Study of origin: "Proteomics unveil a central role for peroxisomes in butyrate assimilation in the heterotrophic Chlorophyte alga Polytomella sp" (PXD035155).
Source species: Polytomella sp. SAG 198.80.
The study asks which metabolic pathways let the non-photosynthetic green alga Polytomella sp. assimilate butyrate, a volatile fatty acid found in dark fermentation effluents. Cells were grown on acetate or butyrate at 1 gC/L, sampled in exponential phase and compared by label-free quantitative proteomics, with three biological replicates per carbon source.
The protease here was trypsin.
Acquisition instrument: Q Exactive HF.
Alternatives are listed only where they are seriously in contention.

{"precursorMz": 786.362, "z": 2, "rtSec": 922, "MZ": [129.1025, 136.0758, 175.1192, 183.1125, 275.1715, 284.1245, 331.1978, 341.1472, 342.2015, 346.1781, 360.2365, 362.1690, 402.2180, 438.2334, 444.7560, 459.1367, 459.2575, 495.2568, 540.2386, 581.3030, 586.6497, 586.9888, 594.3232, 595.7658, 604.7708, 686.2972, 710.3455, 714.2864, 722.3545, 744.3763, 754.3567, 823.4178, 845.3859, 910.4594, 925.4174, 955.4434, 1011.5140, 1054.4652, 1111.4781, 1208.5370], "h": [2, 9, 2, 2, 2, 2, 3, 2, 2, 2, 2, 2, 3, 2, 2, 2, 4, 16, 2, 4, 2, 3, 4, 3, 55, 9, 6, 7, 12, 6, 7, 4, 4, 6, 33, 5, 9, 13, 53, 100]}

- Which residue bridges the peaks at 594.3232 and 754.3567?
  A residue mass of 160.0306, that of cysteine (C) with carbamidomethylation, matches the observed gap of 160.0335.

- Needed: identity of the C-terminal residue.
  Residue: lysine (K).

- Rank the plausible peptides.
  VTYPGEGNC(cam)VGYGAK, 99%

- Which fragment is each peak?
  m/z 129.10: y(1)-H2O
m/z 136.08: immonium Y
m/z 183.11: b(2)-H2O
m/z 275.17: y(3)
m/z 284.12: PGE internal
m/z 341.15: PGEG internal
m/z 346.18: b(3)-H2O
m/z 362.17: TYP internal
m/z 438.23: y(4)
m/z 495.26: y(5)
m/z 594.32: y(6)
m/z 595.77: y(12)-H2O²⁺
m/z 604.77: y(12)²⁺
m/z 686.30: y(13)²⁺
m/z 754.36: y(7)
m/z 925.42: y(9)
m/z 1054.47: y(10)
m/z 1111.48: y(11)
m/z 1208.54: y(12)

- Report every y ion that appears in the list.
  y3, y4, y5, y6, y7, y9, y10, y11, y12 and y13.

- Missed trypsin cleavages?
  No site was missed.

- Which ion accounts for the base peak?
  The peak at m/z 1208.5370 is y(12): the last 12 residues (PGEGNCVGYGAK), charge 1+.